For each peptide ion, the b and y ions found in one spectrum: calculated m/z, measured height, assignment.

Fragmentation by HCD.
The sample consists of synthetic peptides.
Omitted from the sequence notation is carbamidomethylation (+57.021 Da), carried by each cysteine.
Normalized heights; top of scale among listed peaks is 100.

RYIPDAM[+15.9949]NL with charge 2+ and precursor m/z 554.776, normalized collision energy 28
132.102 5.0 "y1"
246.145 23.0 "y2"
320.172 5.0 "b2"
358.690 9.0 "b6(2+)"
393.180 5.0 "y3"
432.208 15.0 "b7(2+)"
433.256 100.0 "b3"
489.229 2.0 "b8(2+)"
530.309 2.0 "b4"
645.336 36.0 "b5"
676.297 25.0 "y6"
716.373 62.0 "b6"
863.408 54.0 "b7"
977.451 15.0 "b8"

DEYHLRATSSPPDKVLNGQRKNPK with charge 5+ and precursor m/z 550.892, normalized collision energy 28
244.166 20.0 "y2"
245.077 80.0 "b2"
527.809 80.0 "y9(2+)"
530.974 60.0 "y14(3+)"
577.344 100.0 "y10(2+)"
580.770 60.0 "b10(2+)"
641.391 40.0 "y11(2+)"
698.905 40.0 "y12(2+)"
735.336 40.0 "b13(2+)"
747.431 60.0 "y13(2+)"

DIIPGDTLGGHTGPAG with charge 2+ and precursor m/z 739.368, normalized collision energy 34
229.118 100.0 "b2"
244.129 23.0 "y3"
301.151 11.0 "y4"
342.202 8.0 "b3"
402.198 11.0 "y5"
439.255 1.0 "b4"
539.257 15.0 "y6"
568.770 90.0 "y13(2+)"
596.279 10.0 "y7"
625.312 7.0 "y14(2+)"
653.300 47.0 "y8"
766.384 19.0 "y9"
867.432 16.0 "y10"
982.459 10.0 "y11"
1039.480 25.0 "y12"
1136.533 82.0 "y13"
1249.617 2.0 "y14"

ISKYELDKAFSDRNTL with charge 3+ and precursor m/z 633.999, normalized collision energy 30
132.102 95.0 "y1"
201.123 61.0 "b2"
233.150 18.0 "y2"
329.218 17.0 "b3"
426.714 6.0 "y7(2+)"
489.269 8.0 "b8(2+)"
492.282 8.0 "b4"
503.294 13.0 "y4"
524.787 15.0 "b9(2+)"
526.280 18.0 "y9(2+)"
583.794 10.0 "y10(2+)"
598.322 21.0 "b10(2+)"
618.321 10.0 "y5"
621.324 12.0 "b5"
640.336 19.0 "y11(2+)"
704.857 29.0 "y12(2+)"
705.353 82.0 "y6"
777.402 12.0 "b13(2+)"
786.389 100.0 "y13(2+)"
849.435 21.0 "b7"
850.436 41.0 "y14(2+)"
852.421 72.0 "y7"
884.947 20.0 "b15(2+)"
893.952 75.0 "y15(2+)"
923.458 61.0 "y8"
1051.553 18.0 "y9"
1166.580 11.0 "y10"

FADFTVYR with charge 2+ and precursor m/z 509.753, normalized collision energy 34
175.119 17.0 "y1"
219.113 28.0 "b2"
334.140 20.0 "b3"
338.182 11.0 "y2"
437.251 12.0 "y3"
538.298 38.0 "y4"
685.367 58.0 "y5"
800.394 100.0 "y6"
871.431 50.0 "y7"

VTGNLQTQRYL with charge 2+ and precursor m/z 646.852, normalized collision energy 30
132.102 4.0 "y1"
201.123 66.0 "b2"
258.145 4.0 "b3"
295.165 14.0 "y2"
372.188 21.0 "b4"
451.266 31.0 "y3"
461.261 3.0 "y7(2+)"
485.272 18.0 "b5"
499.773 8.0 "b9(2+)"
518.283 5.0 "y8(2+)"
546.793 3.0 "y9(2+)"
579.325 31.0 "y4"
581.304 7.0 "b10(2+)"
597.317 19.0 "y10(2+)"
613.330 6.0 "b6"
680.373 91.0 "y5"
808.431 100.0 "y6"
842.437 4.0 "b8"
921.515 39.0 "y7"
998.538 7.0 "b9"
1035.558 13.0 "y8"
1092.580 80.0 "y9"
1193.627 20.0 "y10"

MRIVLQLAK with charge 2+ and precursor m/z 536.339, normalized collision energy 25
147.113 88.0 "y1"
218.150 70.0 "y2"
288.149 10.0 "b2"
307.196 4.0 "b5(2+)"
331.234 28.0 "y3"
371.226 41.0 "b6(2+)"
401.233 3.0 "b3"
427.768 47.0 "b7(2+)"
459.293 7.0 "y4"
463.286 15.0 "b8(2+)"
470.819 4.0 "y8(2+)"
500.301 13.0 "b4"
572.377 10.0 "y5"
613.385 22.0 "b5"
671.445 5.0 "y6"
741.444 84.0 "b6"
784.529 17.0 "y7"
854.528 73.0 "b7"
925.565 100.0 "b8"